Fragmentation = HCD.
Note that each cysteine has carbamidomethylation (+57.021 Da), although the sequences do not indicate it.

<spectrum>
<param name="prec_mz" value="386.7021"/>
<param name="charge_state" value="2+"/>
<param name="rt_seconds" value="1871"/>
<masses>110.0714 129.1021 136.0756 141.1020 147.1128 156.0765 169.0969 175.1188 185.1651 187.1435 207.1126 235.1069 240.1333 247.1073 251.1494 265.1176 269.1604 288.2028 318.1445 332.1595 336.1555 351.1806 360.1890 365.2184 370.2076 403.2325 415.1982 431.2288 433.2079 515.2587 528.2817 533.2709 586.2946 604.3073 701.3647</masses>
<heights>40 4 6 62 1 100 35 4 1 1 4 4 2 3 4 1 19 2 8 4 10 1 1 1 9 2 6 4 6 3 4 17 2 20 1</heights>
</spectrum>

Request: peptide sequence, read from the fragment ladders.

Taking the precursor at m/z 386.7021 with its charge of 2+, we get a neutral mass of 771.390 Da.

The y ladder begins at 19.018 (water plus a proton) and is read from the C-terminus:
y1 156.0765: +137.0587 = H
y2 269.1604: +113.0839 = L/I
y3 370.2076: +101.0472 = T
y4 533.2709: +163.0633 = Y
y5 604.3073: +71.0364 = A
y6 701.3647: +97.0574 = P
Gap from the last y ion to MH+: 71.03 = A

We read the b series from the N-terminus, starting from a proton (1.007):
b2 169.0969: +168.0896 = a gap consistent with A + P
b3 240.1333: +71.0364 = A

The assignment is APAYTLH, and calculation gives its mass as 771.392 Da. The mass differences alone cannot distinguish L from I.

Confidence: secure, 99%
What each peak is:
110.0714	immonium H
136.0756	immonium Y
141.1020	a2
156.0765	y1
169.0969	b2
207.1126	int(AY-28)
235.1069	int(AY)
240.1333	b3
247.1073	int(YT-18)
251.1494	y2-18
265.1176	int(YT)
269.1604	y2
318.1445	int(AYT-18)
332.1595	int(PAY)
336.1555	int(AYT)
351.1806	y6^2
370.2076	y3
433.2079	int(PAYT)
515.2587	y4-18
533.2709	y4
586.2946	y5-18
604.3073	y5
701.3647	y6